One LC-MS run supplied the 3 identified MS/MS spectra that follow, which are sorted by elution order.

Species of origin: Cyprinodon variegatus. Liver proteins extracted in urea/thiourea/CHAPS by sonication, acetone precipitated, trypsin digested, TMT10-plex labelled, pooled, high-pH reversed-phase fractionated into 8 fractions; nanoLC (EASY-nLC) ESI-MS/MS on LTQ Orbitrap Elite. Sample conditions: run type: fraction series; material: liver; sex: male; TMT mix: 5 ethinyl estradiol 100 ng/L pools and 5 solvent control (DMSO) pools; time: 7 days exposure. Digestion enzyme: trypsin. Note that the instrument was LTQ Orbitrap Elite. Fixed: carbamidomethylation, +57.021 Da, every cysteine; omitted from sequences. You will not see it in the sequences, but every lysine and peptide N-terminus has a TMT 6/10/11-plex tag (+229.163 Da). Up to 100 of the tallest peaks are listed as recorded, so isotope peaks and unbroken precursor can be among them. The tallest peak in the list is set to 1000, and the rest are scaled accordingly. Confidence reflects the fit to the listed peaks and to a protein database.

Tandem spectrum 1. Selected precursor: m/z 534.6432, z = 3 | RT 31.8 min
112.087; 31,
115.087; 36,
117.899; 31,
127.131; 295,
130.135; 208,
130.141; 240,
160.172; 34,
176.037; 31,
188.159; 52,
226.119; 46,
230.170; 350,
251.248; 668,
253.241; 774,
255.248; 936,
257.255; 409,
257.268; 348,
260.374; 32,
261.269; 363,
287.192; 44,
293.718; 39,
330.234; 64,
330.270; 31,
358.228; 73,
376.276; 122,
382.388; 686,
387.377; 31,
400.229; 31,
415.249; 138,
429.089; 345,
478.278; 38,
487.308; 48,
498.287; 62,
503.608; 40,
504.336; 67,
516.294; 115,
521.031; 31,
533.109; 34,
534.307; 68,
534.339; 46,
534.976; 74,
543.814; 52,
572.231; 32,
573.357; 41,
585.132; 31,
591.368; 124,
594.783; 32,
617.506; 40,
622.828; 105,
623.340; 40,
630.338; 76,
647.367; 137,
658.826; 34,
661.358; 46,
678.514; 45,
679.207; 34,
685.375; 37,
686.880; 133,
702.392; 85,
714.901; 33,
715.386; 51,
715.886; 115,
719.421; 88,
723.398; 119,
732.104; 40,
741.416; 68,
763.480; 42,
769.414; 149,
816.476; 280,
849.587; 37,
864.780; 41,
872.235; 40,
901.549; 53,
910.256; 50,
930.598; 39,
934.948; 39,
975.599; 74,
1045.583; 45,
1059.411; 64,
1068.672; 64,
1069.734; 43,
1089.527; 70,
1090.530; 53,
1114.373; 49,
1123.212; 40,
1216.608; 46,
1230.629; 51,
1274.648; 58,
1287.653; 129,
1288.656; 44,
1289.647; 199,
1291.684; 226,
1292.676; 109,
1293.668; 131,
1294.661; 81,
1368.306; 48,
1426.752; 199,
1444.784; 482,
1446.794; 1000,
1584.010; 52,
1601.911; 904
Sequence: GAGTNRPQSQK [90%]
Molecular formula: C61[13C]8H118N20[15N]2O21; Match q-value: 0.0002; Organism: Cyprinodon variegatus; Precursor neutral mass: 1600.908 Da
Interpreted peaks:
376.276: y1+
504.336: y2+
591.368: y3+
719.421: y4+
816.476: y5+
543.814: y7++
287.192: b1+
358.228: b2+
415.249: b3+
516.294: b4+
630.338: b5+
487.308: y2-NH3+
573.357: y3-H2O+
702.392: y4-NH3+
400.229: y5-NH3++
478.278: y6-NH3++
498.287: b4-H2O+
769.414: b6-NH3+
330.234: a2+
1601.911: p+
112.087: immonium R-NH3
230.170: tag ion
127.131: tag reporter
130.135: tag reporter
130.141: tag reporter

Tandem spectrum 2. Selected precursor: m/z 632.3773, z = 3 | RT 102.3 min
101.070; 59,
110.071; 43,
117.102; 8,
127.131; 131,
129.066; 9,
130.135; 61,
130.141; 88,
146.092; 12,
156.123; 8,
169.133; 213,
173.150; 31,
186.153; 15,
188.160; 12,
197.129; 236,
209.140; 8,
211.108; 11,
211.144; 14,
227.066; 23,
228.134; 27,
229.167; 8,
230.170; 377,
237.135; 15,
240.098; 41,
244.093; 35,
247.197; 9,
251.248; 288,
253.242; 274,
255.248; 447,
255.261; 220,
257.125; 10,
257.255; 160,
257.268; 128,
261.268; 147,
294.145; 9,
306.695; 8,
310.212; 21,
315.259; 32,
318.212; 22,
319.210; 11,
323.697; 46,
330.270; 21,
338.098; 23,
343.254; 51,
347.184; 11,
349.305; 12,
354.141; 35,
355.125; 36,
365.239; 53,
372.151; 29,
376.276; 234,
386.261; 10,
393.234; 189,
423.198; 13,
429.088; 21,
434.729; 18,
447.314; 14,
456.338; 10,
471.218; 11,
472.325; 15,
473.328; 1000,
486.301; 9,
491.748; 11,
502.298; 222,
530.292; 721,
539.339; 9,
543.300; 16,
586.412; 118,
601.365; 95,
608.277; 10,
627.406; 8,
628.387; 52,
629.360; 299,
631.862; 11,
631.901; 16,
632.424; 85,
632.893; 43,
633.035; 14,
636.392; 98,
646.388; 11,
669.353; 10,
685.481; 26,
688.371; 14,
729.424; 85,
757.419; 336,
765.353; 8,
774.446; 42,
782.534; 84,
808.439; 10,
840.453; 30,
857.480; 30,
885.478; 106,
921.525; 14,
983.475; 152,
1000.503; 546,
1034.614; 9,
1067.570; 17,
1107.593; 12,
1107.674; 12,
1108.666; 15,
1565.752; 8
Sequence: YHVQQDIPVIPK [99%]
Molecular formula: C83[13C]8H145N19[15N]2O22; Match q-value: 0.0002; Organism: Cyprinodon variegatus; Precursor neutral mass: 1894.110 Da
Interpreted peaks:
376.276: y1+
473.328: y2+
586.412: y3+
685.481: y4+
782.534: y5+
393.234: b1+
530.292: b2+
629.360: b3+
757.419: b4+
885.478: b5+
1000.503: b6+
434.729: b5-NH3++
983.475: b6-NH3+
491.748: b6-H2O++
365.239: a1+
502.298: a2+
601.365: a3+
729.424: a4+
857.480: a5+
169.133: int(PV-CO)
197.129: int(PV)
209.140: int(HV-CO)
211.144: int(IP)
228.134: int(VQ)
237.135: int(HV)
244.093: int(QD)
257.125: int(QQ)
310.212: int(IPV)
372.151: int(QQD)
471.218: int(VQQD)
101.070: immonium Q
110.071: immonium H
230.170: tag ion
127.131: tag reporter
130.135: tag reporter
130.141: tag reporter

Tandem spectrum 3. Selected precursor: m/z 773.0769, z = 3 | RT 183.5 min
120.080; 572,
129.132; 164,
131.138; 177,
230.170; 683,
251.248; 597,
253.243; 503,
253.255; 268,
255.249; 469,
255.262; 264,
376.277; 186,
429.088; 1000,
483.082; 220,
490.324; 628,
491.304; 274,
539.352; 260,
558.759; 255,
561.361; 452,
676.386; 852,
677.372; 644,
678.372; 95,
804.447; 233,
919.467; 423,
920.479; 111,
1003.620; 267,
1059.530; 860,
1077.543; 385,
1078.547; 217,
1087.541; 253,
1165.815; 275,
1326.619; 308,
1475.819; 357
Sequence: FIADQDASVIGFFADDK [99%]
Molecular formula: C101[13C]8H163N21[15N]2O32; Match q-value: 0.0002; Precursor neutral mass: 2316.209 Da
Interpreted peaks:
376.277: y1+
491.304: y2+
677.372: y4+
490.324: b2+
561.361: b3+
676.386: b4+
804.447: b5+
919.467: b6+
1077.543: b8+
1059.530: b8-H2O+
120.080: immonium F
230.170: tag ion
129.132: tag reporter
131.138: tag reporter
678.372: y4+ isotope
920.479: b6+ isotope
1078.547: b8+ isotope